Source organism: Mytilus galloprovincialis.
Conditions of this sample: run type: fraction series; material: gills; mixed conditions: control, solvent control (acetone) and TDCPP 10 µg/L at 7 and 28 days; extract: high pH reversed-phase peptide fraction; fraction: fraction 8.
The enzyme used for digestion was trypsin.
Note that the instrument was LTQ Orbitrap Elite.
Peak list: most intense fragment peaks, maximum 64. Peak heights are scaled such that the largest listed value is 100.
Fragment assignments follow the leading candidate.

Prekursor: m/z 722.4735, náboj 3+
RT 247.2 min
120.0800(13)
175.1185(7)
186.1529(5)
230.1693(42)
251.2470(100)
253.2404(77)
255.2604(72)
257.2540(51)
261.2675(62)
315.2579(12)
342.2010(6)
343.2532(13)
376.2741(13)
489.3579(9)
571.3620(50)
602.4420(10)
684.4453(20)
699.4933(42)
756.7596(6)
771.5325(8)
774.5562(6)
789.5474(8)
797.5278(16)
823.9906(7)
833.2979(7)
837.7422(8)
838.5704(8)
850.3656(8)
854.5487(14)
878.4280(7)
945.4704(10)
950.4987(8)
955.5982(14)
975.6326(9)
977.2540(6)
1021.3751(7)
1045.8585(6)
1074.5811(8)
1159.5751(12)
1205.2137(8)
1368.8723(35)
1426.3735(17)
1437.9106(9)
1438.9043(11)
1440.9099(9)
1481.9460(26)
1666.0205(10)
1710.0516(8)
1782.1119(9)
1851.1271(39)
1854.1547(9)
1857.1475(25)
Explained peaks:
y1 +K[+229.1629]	376.2741
y2 +I	489.3579
y3 +L	602.4420
y4 +P	699.4933
y10	1368.8723
y11 +L	1481.9460
y13 +DI	1710.0516
b1 +[+229.1629]-L	343.2532
b3 +LD	571.3620
b4 +I	684.4453
b5 +L	797.5278
b6 +G	854.5487
b7 +T	955.5982
y5-17	838.5704
a1	315.2579
LDI internal	342.2010
tag ion	230.1693
Candidate peptides:
* [+229.1629]-LLDILGTLLERPLIK[+229.1629] (near certain)
Calculated monoisotopic mass: 2164.3965 Da
Bond coverage: 11 of 14
Protein's organism: Mytilus galloprovincialis